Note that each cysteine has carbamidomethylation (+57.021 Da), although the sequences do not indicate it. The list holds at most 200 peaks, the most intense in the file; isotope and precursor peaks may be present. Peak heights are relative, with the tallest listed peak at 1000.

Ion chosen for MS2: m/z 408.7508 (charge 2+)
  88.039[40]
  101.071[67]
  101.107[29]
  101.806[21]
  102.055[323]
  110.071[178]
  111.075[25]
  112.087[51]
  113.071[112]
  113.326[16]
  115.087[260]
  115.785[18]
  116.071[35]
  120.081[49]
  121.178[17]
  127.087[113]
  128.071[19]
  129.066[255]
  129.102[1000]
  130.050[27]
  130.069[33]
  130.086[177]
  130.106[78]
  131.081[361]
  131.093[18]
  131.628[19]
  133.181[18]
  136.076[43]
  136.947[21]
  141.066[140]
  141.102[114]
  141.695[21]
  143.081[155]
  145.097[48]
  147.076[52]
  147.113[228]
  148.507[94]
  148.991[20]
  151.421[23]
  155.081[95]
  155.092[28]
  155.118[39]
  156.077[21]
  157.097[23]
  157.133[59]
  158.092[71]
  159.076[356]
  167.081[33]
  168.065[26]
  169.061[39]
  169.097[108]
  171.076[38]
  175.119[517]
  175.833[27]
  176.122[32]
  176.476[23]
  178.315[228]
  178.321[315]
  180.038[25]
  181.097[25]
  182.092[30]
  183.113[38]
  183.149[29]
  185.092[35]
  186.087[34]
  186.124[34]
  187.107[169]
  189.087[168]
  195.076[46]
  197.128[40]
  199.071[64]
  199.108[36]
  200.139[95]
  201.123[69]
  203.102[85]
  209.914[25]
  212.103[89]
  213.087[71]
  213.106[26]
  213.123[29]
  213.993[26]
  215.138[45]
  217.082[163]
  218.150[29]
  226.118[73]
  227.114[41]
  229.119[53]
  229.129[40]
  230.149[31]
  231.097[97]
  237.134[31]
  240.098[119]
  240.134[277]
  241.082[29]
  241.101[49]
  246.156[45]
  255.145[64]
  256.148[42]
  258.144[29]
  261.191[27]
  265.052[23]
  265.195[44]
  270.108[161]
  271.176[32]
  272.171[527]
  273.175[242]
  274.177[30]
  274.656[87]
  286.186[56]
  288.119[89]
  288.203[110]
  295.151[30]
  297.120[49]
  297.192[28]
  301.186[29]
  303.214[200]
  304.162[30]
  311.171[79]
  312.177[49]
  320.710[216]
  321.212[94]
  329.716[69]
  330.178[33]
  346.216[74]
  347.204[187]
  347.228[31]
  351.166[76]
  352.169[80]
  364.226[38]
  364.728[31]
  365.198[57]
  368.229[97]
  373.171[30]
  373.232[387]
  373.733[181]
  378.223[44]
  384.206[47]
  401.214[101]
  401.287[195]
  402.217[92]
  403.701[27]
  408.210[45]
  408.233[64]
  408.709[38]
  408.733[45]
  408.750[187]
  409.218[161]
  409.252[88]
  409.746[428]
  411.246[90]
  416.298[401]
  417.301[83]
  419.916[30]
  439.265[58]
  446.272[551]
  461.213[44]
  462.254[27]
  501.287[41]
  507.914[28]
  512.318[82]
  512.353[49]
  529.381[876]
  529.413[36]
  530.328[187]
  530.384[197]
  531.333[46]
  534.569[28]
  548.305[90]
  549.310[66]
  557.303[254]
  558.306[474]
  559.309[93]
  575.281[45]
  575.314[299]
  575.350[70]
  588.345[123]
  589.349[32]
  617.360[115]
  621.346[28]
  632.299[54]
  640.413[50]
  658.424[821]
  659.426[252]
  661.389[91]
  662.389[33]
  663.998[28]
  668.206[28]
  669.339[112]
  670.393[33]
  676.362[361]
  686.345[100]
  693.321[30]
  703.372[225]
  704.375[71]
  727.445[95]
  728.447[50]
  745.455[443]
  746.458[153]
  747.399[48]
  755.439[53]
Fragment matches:
101.107,immonium K
102.055,immonium E
112.087,immonium R-NH3
129.102,y(1)-H2O
130.086,y(1)-NH3
131.081,a(2)
141.066,b(2)-H2O
147.113,y(1)
159.076,b(2)
265.195,y(4)^2+
270.108,b(3)-H2O
286.186,y(2)-NH3
288.119,b(3)
303.214,y(2)
320.710,y(5)-H2O^2+
321.212,y(5)-H2O^2+ M+1
329.716,y(5)^2+
364.226,y(6)-H2O^2+
364.728,y(6)-H2O^2+ M+1
373.232,y(6)^2+
373.733,y(6)^2+ M+1
408.750,prec^2+
409.252,prec^2+ M+1
416.298,y(3)
417.301,y(3) M+1
512.318,int(ELLR)
512.353,y(4)-NH3
529.381,y(4)
530.384,y(4) M+1
640.413,y(5)-H2O
658.424,y(5)
659.426,y(5) M+1
670.393,b(6)
727.445,y(6)-H2O
728.447,y(6)-H2O M+1
745.455,y(6)
746.458,y(6) M+1
Assignment: ASELLRK
Estimated confidence: probable
Runners-up: ASELIRK (outside chance)
Mass alone cannot separate the I and L versions.
Matched intensity: 37%
Bond coverage: 6 of 6
Neutral mass: 815.487 Da

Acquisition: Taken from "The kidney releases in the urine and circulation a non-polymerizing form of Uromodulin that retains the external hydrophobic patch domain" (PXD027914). Sample details: organism: Homo sapiens; method: Orbitrap Fusion Lumos, trypsin digest, EThcD. The proteins had been digested by trypsin. Tandem mass spectra were obtained by HCD.